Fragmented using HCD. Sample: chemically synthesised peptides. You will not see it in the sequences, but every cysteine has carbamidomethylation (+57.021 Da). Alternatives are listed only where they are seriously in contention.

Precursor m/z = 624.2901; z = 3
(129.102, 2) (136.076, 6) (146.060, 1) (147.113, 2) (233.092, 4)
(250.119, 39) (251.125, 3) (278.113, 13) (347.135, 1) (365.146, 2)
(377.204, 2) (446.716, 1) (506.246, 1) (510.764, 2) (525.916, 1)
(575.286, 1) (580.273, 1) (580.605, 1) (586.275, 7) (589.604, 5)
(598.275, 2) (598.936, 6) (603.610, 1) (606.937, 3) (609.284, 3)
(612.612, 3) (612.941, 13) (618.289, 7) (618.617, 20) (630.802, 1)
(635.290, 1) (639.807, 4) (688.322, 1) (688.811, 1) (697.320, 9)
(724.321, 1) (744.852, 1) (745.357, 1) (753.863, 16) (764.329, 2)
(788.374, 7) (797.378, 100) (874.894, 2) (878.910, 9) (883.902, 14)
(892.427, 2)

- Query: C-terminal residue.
  Lysine (K)

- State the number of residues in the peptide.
  A total of 15 residues.

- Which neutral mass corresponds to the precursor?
  The m/z less the proton mass (1.00728), all multiplied by 3, is 1869.848 Da.

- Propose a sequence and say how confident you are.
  {"NYSLDEEKKEEETEK": "99%"}

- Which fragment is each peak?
  797.378 y13(2+), 250.119 a2, 618.617 p-17(3+), 753.863 y12(2+), 278.113 b2, 878.910 y14(2+), 697.320 y11(2+), 618.289 p-18(3+), 788.374 y13-18(2+), 586.275 y14(3+), 136.076 immonium Y, 639.807 y10(2+), 764.329 y6, 510.764 y8(2+), 365.146 b3, 129.102 y1-18, 147.113 y1, 377.204 y3, 892.427 y7, 630.802 y10-18(2+), 347.135 b3-18, 575.286 y9(2+), 635.290 y5, 506.246 y4, 745.357 y12-17(2+), 744.852 y12-18(2+), 446.716 y7(2+), 688.811 y11-17(2+)